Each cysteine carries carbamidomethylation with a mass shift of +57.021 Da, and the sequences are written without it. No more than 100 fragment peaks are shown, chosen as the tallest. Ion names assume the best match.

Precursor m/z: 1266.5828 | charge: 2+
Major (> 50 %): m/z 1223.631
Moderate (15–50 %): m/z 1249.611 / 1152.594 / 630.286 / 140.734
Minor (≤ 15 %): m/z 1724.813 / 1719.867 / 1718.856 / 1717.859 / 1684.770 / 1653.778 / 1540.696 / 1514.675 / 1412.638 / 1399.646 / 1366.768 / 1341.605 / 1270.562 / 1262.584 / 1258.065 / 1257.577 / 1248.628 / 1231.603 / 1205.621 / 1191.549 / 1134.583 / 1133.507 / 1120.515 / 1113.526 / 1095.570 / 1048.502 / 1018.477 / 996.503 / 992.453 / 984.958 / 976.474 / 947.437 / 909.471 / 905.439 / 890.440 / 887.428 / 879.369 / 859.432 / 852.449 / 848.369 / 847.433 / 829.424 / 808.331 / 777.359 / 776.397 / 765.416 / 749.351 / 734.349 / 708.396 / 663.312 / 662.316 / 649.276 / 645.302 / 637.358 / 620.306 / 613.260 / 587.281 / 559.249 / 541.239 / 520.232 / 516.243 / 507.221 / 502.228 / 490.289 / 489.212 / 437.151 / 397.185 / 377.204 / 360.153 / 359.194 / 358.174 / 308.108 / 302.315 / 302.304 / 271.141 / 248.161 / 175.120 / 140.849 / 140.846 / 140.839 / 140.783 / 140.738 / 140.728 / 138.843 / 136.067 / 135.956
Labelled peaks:
| m/z | ion |
|---|---|
| 175.120 | y(1) +R |
| 520.232 | y(4) +GQC |
| 649.276 | y(5) +E |
| 848.369 | y(7) +AQ |
| 947.437 | y(8) +V |
| 1018.477 | y(9) +A |
| 1133.507 | y(10) +D |
| 1270.562 | y(11) +H |
| 1341.605 | y(12) +A |
| 1412.638 | y(13) +A |
| 1540.696 | y(14) +Q |
| 1653.778 | y(15) +I |
| 1724.813 | y(16) +A |
| 1048.502 | y(19) 2+ +KNE |
| 308.108 | b(2) +CF |
| 437.151 | b(3) +E |
| 808.331 | b(6) +KNE |
| 879.369 | b(7) +A |
| 992.453 | b(8) +I |
| 1120.515 | b(9) +Q |
| 1191.549 | b(10) +A |
| 1262.584 | b(11) +A |
| 1399.646 | b(12) +H |
| 1514.675 | b(13) +D |
| 1684.770 | b(15) +AV |
| 1257.577 | precursor-H2O 2+ |
| 1258.065 | precursor-NH3 2+ |
| 271.141 | int QAA |
Putative peptide: CFEKNEAIQAAHDAVAQEGQCR, confident
PTMs: only the fixed ones; Theoretical neutral mass: 2531.1282 Da; Precursor mass error: +9.0 ppm; Matched intensity: 21%; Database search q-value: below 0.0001; Measured neutral mass: 2531.151 Da; Order not fixed by the main ion series: C1-F2, K4-E6, A16-Q17, G19-C21

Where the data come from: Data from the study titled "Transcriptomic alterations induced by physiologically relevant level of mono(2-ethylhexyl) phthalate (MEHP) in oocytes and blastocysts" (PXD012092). Sample species: Bos taurus. Conditions of this sample: material: in vitro matured oocytes (pool of 200). Digestion of the proteins employed trypsin. Analysis was carried out on Q Exactive.